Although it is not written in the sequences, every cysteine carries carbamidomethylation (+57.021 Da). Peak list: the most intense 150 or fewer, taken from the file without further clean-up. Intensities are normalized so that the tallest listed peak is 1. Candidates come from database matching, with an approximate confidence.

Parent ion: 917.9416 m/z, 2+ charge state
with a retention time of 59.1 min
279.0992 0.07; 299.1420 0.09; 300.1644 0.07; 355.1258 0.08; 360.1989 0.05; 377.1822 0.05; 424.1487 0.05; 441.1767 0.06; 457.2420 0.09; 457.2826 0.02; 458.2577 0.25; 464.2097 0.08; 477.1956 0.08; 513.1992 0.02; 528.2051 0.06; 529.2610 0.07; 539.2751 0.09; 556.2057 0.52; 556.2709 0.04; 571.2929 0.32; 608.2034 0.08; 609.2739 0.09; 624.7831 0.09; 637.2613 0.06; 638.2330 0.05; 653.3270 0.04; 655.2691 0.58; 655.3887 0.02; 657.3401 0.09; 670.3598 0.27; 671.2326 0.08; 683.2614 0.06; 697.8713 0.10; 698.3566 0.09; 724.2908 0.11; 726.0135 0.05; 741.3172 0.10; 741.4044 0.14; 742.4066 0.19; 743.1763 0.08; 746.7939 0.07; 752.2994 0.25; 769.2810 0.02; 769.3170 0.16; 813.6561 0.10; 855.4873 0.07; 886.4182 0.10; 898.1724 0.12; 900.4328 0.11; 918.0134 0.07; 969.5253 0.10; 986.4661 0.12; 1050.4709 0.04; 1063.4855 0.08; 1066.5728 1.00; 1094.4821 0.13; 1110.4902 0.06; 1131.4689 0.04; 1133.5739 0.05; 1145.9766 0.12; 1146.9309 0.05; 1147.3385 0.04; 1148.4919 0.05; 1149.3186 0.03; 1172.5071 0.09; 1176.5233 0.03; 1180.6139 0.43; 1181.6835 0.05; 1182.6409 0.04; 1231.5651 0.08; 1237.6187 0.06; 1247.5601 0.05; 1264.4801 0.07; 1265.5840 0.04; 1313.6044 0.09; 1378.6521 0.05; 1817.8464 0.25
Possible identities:
1. DYYNVNPDLAVNPANR, probability 0.99
Modifications: none
Formula: C80H119N23O27
Theoretical neutral mass: 1833.8646 Da
Intensity explained: 51%
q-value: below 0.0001
Peaks accounted for: 360.1989 is y3, 571.2929 is y5, 670.3598 is y6, 741.4044 is y7, 969.5253 is y9, 1066.5728 is y10, 1180.6139 is y11, 279.0992 is b2, 556.2057 is b4, 655.2691 is b5, 769.3170 is b6, 1094.4821 is b9, 1378.6521 is b12, 653.3270 is y6-NH3, 424.1487 is b3-H2O, 637.2613 is b5-H2O, 638.2330 is b5-NH3, 752.2994 is b6-NH3, 1148.4919 is b10-NH3, 1247.5601 is b11-NH3, 377.1822 is int YNV, 441.1767 is int YYN

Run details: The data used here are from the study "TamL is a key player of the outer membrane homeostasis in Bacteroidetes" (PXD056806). The sample originates from Flavobacterium johnsoniae. Sample conditions: medium: CYE medium. Digestion was done with trypsin. These spectra were measured on timsTOF Pro.